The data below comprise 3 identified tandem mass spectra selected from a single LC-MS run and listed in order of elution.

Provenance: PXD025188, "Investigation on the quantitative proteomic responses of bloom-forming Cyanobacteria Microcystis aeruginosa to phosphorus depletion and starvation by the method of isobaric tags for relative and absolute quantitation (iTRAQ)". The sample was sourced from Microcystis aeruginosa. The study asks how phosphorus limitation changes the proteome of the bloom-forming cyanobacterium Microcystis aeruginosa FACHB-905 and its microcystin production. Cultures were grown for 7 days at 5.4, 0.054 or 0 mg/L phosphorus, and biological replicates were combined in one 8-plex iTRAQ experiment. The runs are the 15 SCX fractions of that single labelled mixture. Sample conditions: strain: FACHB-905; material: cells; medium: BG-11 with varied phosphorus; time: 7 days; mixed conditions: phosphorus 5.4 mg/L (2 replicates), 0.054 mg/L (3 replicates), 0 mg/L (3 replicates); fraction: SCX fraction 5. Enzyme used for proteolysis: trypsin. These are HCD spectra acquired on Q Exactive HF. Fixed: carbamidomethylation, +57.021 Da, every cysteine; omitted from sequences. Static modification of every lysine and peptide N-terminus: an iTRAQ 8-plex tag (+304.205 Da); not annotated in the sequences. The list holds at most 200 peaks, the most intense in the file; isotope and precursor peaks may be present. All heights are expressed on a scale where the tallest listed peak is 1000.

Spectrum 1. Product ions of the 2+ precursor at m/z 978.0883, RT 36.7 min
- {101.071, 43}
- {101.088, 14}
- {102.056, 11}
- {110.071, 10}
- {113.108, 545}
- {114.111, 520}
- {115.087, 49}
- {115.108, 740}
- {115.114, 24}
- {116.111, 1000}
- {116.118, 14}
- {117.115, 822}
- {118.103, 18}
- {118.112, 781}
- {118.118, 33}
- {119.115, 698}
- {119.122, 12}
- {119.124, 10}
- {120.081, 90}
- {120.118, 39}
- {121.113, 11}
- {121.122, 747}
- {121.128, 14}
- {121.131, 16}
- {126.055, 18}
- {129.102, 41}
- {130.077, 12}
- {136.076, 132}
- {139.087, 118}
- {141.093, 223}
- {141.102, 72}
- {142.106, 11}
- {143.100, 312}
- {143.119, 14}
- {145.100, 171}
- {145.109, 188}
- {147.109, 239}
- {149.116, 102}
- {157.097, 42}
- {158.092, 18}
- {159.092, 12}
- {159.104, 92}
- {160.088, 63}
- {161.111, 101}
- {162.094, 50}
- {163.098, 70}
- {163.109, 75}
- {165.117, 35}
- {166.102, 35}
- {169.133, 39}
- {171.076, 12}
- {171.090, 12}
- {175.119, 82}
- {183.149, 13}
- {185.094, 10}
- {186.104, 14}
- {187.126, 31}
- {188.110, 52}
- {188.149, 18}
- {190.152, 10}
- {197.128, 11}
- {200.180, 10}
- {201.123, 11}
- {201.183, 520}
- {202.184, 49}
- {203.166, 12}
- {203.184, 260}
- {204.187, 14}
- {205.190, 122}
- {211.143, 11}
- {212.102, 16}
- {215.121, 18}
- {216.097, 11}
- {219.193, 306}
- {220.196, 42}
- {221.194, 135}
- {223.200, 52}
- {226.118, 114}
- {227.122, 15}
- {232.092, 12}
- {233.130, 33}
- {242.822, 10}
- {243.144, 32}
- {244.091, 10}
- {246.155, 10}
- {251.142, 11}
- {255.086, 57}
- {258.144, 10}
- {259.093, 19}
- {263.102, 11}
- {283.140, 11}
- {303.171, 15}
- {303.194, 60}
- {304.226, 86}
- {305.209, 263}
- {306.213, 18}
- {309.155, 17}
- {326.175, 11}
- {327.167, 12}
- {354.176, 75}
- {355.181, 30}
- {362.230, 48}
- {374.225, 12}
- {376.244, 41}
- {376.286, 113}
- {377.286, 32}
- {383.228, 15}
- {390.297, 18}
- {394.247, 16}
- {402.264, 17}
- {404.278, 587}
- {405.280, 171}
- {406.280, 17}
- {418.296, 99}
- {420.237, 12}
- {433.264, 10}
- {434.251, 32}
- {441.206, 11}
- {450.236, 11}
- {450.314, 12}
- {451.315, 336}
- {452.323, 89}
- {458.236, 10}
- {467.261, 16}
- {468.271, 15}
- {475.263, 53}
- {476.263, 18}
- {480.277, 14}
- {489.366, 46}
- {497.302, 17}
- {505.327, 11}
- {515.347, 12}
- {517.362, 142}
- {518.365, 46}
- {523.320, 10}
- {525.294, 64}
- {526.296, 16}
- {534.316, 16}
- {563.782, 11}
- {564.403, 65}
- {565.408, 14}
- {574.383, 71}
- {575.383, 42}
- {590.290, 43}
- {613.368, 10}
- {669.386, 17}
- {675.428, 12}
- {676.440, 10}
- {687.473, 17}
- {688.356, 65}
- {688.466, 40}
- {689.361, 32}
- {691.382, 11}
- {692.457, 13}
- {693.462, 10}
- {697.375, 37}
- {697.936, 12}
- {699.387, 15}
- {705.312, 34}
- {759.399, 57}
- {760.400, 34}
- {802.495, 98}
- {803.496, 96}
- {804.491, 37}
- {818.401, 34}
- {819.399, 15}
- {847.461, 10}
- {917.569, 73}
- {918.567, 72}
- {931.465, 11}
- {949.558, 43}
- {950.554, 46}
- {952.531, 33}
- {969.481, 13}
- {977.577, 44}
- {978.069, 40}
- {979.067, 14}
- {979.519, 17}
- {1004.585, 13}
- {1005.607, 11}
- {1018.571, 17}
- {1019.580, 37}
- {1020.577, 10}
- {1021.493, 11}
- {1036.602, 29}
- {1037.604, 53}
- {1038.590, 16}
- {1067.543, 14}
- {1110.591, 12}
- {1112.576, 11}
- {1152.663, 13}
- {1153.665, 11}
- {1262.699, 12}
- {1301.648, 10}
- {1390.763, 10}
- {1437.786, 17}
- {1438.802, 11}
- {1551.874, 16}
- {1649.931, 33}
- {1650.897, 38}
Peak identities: 101.071 = immonium Q, 113.108 = tag reporter, 114.111 = tag reporter, 115.108 = tag reporter, 115.114 = tag reporter, 116.111 = tag reporter, 116.118 = tag reporter, 117.115 = tag reporter, 118.103 = tag reporter, 118.112 = tag reporter, 118.118 = tag reporter, 119.115 = tag reporter, 119.122 = tag reporter, 120.118 = tag reporter, 121.113 = tag reporter, 121.122 = tag reporter, 305.209 = cleaved tag, 306.213 = cleaved tag+i, 354.176 = PQQ internal, 355.181 = PQQ internal+i, 376.286 = a(1), 377.286 = a(1)+i, 404.278 = b(1), 405.280 = b(1)+i, 406.280 = b(1)+2i, 441.206 = SPQQ internal, 451.315 = y(1), 452.323 = y(1)+i, 467.261 = PQQL internal, 489.366 = a(2), 517.362 = b(2), 518.365 = b(2)+i, 564.403 = y(2), 565.408 = y(2)+i, 574.383 = b(3), 575.383 = b(3)+i, 675.428 = y(3)-NH3, 687.473 = b(4), 692.457 = y(3), 693.462 = y(3)+i, 802.495 = b(5), 803.496 = b(5)+i, 917.569 = y(5), 918.567 = y(5)+i, 949.558 = b(6), 950.554 = b(6)+i, 1004.585 = y(6), 1018.571 = b(7)-H2O, 1019.580 = b(7)-H2O+i, 1020.577 = b(7)-H2O+2i, 1036.602 = b(7), 1037.604 = b(7)+i
ID: VIGLDFSPQQLK with an M+2 precursor (confident)
Theoretical neutral mass: 1952.1556 Da | Protein match: 2-phytyl-1,4-naphtoquinone methyltransferase (menG, B0JPN2) | Measured neutral mass: 1954.162 Da (M+2 peak)

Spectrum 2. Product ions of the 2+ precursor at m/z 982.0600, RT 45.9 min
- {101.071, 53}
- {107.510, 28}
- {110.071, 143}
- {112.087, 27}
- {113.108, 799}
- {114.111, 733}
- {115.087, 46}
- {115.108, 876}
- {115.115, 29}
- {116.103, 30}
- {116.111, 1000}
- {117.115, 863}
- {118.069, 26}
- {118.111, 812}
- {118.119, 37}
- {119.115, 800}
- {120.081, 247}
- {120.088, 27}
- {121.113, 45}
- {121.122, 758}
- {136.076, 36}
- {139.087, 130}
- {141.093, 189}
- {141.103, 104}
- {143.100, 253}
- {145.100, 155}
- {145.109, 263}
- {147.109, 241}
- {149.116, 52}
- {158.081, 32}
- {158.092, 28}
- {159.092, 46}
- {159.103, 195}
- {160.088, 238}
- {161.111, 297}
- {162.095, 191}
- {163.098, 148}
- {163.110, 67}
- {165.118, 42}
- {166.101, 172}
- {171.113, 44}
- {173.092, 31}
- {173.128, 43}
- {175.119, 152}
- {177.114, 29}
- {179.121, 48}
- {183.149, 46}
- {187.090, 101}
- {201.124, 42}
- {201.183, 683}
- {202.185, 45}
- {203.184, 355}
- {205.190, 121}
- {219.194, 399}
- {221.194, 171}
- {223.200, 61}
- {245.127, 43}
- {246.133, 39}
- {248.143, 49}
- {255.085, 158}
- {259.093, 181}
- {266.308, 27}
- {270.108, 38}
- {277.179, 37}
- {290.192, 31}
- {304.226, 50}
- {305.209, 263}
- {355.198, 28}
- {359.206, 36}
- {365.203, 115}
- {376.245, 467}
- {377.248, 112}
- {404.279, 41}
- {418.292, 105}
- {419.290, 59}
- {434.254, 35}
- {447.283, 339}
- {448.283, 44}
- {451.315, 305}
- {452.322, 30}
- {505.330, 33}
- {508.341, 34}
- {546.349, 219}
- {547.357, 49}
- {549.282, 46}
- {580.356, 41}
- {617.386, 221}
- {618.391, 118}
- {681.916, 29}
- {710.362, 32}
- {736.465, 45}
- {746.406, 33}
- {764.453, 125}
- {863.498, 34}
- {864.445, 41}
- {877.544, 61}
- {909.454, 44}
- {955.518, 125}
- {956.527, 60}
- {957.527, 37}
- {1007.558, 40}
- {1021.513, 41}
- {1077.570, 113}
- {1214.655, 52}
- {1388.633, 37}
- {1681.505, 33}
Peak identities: 113.108 = tag reporter, 114.111 = tag reporter, 115.108 = tag reporter, 115.115 = tag reporter, 116.103 = tag reporter, 116.111 = tag reporter, 117.115 = tag reporter, 118.111 = tag reporter, 118.119 = tag reporter, 119.115 = tag reporter, 121.113 = tag reporter, 121.122 = tag reporter, 305.209 = cleaved tag, 376.245 = b(1), 377.248 = b(1)+i, 447.283 = b(2), 448.283 = b(2)+i, 451.315 = y(1), 452.322 = y(1)+i, 546.349 = b(3), 547.357 = b(3)+i, 580.356 = y(2), 617.386 = b(4), 618.391 = b(4)+i, 736.465 = a(5), 764.453 = b(5), 877.544 = b(6), 955.518 = y(5), 956.527 = y(5)+i, 957.527 = y(5)+2i
ID: AAVAFLEPFMEK with an M+2 precursor (confident)
Theoretical neutral mass: 1960.0953 Da | Protein match: Methionine synthase (metH, B0JFV5) | Measured neutral mass: 1962.105 Da (M+2 peak)

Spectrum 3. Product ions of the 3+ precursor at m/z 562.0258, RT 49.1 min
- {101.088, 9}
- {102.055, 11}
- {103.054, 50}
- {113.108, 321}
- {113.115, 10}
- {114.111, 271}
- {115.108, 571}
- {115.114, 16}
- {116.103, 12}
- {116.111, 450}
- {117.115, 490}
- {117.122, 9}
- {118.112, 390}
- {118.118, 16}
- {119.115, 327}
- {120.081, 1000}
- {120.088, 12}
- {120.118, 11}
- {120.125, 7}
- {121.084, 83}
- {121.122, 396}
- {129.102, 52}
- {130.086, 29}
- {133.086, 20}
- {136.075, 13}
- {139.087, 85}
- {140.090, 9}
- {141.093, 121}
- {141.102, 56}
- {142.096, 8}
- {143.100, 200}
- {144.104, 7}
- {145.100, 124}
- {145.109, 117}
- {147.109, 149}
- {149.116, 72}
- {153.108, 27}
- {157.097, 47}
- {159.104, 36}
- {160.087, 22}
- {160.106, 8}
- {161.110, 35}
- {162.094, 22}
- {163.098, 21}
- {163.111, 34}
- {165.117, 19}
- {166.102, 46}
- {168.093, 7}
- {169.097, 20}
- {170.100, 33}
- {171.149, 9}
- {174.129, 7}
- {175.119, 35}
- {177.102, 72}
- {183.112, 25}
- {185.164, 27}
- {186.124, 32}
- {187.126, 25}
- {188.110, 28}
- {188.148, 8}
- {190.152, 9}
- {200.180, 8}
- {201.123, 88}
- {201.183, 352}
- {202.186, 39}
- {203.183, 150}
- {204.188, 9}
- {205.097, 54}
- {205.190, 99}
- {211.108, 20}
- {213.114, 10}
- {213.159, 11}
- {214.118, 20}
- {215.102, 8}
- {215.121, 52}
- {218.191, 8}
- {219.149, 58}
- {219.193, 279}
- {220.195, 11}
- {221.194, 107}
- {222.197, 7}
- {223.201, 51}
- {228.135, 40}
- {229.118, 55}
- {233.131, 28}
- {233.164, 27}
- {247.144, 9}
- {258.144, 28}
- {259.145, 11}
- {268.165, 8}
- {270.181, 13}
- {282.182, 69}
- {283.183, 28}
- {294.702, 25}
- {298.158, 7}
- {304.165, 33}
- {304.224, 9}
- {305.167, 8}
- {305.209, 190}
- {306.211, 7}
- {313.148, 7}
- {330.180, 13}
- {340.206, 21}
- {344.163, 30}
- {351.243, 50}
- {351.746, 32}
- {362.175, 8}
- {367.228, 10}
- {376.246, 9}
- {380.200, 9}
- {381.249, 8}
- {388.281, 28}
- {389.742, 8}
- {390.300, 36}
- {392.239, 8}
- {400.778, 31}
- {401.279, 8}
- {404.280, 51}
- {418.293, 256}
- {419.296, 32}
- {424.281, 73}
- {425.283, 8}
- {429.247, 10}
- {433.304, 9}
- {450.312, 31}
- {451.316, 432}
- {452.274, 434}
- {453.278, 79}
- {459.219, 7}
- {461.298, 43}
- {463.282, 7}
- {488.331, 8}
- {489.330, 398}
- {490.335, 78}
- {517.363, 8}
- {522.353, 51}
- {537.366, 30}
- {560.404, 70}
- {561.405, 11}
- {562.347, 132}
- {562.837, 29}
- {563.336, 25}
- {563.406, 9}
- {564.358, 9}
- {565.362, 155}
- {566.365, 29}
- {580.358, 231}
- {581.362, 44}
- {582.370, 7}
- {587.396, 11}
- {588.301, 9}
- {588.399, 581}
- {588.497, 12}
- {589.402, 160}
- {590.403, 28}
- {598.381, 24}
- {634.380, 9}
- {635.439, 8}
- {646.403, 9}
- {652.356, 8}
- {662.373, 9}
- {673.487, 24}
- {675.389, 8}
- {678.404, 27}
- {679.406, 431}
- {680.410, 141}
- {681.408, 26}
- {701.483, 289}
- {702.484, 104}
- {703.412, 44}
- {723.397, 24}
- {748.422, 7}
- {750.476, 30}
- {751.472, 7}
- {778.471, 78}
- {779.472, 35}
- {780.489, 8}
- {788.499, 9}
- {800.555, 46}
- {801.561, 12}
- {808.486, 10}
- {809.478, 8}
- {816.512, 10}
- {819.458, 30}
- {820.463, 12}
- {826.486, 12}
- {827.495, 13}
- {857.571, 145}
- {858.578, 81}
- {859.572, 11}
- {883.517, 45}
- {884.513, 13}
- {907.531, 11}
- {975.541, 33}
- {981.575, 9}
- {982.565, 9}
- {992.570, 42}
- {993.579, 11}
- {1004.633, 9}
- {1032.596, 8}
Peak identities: 102.055 = immonium E, 113.108 = tag reporter, 113.115 = tag reporter, 114.111 = tag reporter, 115.108 = tag reporter, 115.114 = tag reporter, 116.103 = tag reporter, 116.111 = tag reporter, 117.115 = tag reporter, 117.122 = tag reporter, 118.112 = tag reporter, 118.118 = tag reporter, 119.115 = tag reporter, 120.118 = tag reporter, 121.122 = tag reporter, 270.181 = LVG internal, 304.165 = VGF internal, 305.167 = VGF internal+i, 305.209 = cleaved tag, 306.211 = cleaved tag+i, 390.300 = a(1), 418.293 = b(1), 419.296 = b(1)+i, 433.304 = y(1)-H2O, 451.316 = y(1), 489.330 = b(2), 490.335 = b(2)+i, 560.404 = a(3), 561.405 = a(3)+i, 562.347 = y(2)-H2O, 580.358 = y(2), 581.362 = y(2)+i, 582.370 = y(2)+2i, 588.399 = b(3), 589.402 = b(3)+i, 590.403 = b(3)+2i, 673.487 = a(4), 701.483 = b(4), 702.484 = b(4)+i, 800.555 = b(5), 801.561 = b(5)+i, 808.486 = y(4)-H2O, 826.486 = y(4), 827.495 = y(4)+i, 857.571 = b(6), 858.578 = b(6)+i, 883.517 = y(5), 884.513 = y(5)+i, 1004.633 = b(7)
ID: LAVLVGFVEK with an M+1 precursor (confident)
Theoretical neutral mass: 1682.0592 Da | Protein match: Glutamine-dependent NAD(+) synthetase (nadE, B0JMM9) | Measured neutral mass: 1683.056 Da (M+1 peak)